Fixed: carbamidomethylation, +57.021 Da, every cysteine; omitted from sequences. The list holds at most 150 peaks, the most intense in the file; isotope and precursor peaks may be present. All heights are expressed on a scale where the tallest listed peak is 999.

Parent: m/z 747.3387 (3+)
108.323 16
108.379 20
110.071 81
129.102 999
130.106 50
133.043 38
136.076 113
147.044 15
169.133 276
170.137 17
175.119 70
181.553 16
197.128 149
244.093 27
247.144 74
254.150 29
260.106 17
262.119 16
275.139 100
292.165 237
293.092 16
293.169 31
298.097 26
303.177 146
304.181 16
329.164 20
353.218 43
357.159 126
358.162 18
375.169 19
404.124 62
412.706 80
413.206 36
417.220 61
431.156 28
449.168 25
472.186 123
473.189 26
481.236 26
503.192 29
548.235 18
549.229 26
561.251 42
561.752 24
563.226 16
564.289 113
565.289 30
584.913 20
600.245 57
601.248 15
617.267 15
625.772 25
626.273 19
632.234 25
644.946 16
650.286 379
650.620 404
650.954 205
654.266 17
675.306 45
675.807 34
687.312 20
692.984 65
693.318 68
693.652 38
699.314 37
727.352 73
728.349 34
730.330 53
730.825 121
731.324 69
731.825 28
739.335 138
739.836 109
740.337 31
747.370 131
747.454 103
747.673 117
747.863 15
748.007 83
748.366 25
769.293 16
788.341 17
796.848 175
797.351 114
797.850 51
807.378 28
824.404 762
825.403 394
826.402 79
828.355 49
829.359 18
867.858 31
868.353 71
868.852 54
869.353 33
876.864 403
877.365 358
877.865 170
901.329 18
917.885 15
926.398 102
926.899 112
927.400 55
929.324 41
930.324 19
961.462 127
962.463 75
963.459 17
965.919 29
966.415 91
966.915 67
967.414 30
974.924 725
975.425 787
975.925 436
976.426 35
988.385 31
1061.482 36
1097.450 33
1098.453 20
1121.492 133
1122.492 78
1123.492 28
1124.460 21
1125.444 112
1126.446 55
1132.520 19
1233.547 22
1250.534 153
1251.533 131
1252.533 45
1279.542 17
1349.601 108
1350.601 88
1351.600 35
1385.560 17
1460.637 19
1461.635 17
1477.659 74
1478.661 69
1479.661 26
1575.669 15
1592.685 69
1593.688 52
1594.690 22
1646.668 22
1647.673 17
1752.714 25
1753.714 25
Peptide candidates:
  YKPVCN(+0.98)QVECHPYFNQR	high
Modifications: deamidation on N6 | Monoisotopic mass: 2238.9939 Da | Precursor error: +0.2 ppm | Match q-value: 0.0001 | Residues the ladder does not order: none
Annotated peaks: {"175.119": "y1", "303.177": "y2", "417.220": "y3", "564.289": "y4", "727.352": "y5", "824.404": "y6", "412.706": "y6++", "961.462": "y7", "481.236": "y7++", "1121.492": "y8", "561.251": "y8++", "1250.534": "y9", "625.772": "y9++", "1349.601": "y10", "675.306": "y10++", "1477.659": "y11", "739.335": "y11++", "1592.685": "y12", "796.848": "y12++", "1752.714": "y13", "876.864": "y13++", "926.398": "y14++", "974.924": "y15++", "650.286": "y15+++", "692.984": "y16+++", "292.165": "b2", "1279.542": "b10", "807.378": "y6-NH3", "1460.637": "y11-NH3", "730.330": "y11-H2O++", "730.825": "y11-NH3++", "1575.669": "y12-NH3", "788.341": "y12-NH3++", "867.858": "y13-H2O++", "868.353": "y13-NH3++", "917.885": "y14-NH3++", "965.919": "y15-H2O++", "966.415": "y15-NH3++", "275.139": "b2-NH3", "169.133": "int(PV-CO)", "197.128": "int(PV)", "244.093": "int(N(+0.98)Q)", "260.106": "int(VC)", "262.119": "int(FN)", "298.097": "int(CH)", "357.159": "int(PVC)", "404.124": "int(CN(+0.98)Q)", "472.186": "int(PVCN(+0.98))", "503.192": "int(VCN(+0.98)Q)", "600.245": "int(PVCN(+0.98)Q)", "699.314": "int(PVCN(+0.98)QV)", "110.071": "imm H", "133.043": "imm C(cam)", "136.076": "imm Y", "170.137": "int(PV-CO) isotope", "293.169": "b2 isotope", "304.181": "y2 isotope", "358.162": "int(PVC) isotope", "413.206": "y6++ isotope", "473.189": "int(PVCN(+0.98)) isotope", "561.752": "y8++ isotope", "565.289": "y4 isotope", "601.248": "int(PVCN(+0.98)Q) isotope", "626.273": "y9++ isotope", "650.620": "y15+++ isotope", "650.954": "y15+++ 2nd isotope", "675.807": "y10++ isotope", "693.318": "y16+++ isotope", "693.652": "y16+++ 2nd isotope", "728.349": "y5 isotope", "731.324": "y11-NH3++ isotope", "731.825": "y11-NH3++ 2nd isotope", "739.836": "y11++ isotope", "740.337": "y11++ 2nd isotope", "797.351": "y12++ isotope", "797.850": "y12++ 2nd isotope", "825.403": "y6 isotope", "826.402": "y6 2nd isotope", "868.852": "y13-NH3++ isotope", "869.353": "y13-NH3++ 2nd isotope", "877.365": "y13++ isotope", "877.865": "y13++ 2nd isotope", "926.899": "y14++ isotope", "927.400": "y14++ 2nd isotope", "962.463": "y7 isotope", "963.459": "y7 2nd isotope", "966.915": "y15-NH3++ isotope", "967.414": "y15-NH3++ 2nd isotope", "975.425": "y15++ isotope", "975.925": "y15++ 2nd isotope", "976.426": "y15++ 3rd isotope", "1122.492": "y8 isotope", "1123.492": "y8 2nd isotope", "1251.533": "y9 isotope", "1252.533": "y9 2nd isotope", "1350.601": "y10 isotope", "1351.600": "y10 2nd isotope", "1461.635": "y11-NH3 isotope", "1478.661": "y11 isotope", "1479.661": "y11 2nd isotope", "1593.688": "y12 isotope", "1594.690": "y12 2nd isotope", "1753.714": "y13 isotope"}

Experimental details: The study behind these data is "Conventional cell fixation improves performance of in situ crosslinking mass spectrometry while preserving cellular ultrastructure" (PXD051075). Species in the dataset: Escherichia coli and Homo sapiens. Conditions of this sample: strain: A549; material: cells; treatment: no fixation; dose: 1 mM labeling reagent; time: 30 min labeling; medium: Ham's F-12K with 10% FBS. Enzymatic digestion was performed using trypsin. The instrument in this experiment was Orbitrap Eclipse; ions were fragmented by HCD.